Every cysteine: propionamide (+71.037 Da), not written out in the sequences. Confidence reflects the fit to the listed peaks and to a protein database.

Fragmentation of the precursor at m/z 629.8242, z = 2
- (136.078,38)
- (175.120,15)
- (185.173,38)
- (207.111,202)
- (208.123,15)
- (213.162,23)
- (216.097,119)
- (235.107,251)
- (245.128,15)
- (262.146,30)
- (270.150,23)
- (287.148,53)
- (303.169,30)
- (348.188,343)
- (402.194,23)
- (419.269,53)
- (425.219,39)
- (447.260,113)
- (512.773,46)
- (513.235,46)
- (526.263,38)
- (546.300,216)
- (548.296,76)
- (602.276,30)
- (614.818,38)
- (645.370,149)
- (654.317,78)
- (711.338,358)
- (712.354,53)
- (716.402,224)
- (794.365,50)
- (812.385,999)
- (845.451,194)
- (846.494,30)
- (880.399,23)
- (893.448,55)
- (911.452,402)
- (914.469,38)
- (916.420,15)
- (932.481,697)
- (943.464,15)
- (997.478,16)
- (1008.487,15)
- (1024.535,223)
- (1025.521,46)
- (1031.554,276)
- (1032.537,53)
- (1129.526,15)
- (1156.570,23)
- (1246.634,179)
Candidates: {"AYLVTGQTYSR": 0.99}
Elemental formula: C56H87N15O18
Calculated monoisotopic mass: 1257.6354 Da
Backbone bonds with an ion: 8 of 10
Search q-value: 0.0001
From protein: Adenylosuccinate lyase (adsl, A0A8P4KE20)
Residues: 260-270
Order taken from the database: A1-Y2, T8-Y9
Annotation: [(175.120, "y1"), (207.111, "a2"), (235.107, "b2"), (262.146, "y2"), (348.188, "b3"), (447.260, "b4"), (512.773, "y9++"), (526.263, "y4"), (654.317, "y5"), (711.338, "y6"), (794.365, "y7-H2O"), (812.385, "y7"), (893.448, "y8-H2O"), (911.452, "y8"), (1024.535, "y9")]

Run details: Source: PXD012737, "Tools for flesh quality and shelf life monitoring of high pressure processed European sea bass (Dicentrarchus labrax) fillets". The sample was sourced from Dicentrarchus labrax. The proteins were cleaved with trypsin. Spectra were acquired on TripleTOF 5600.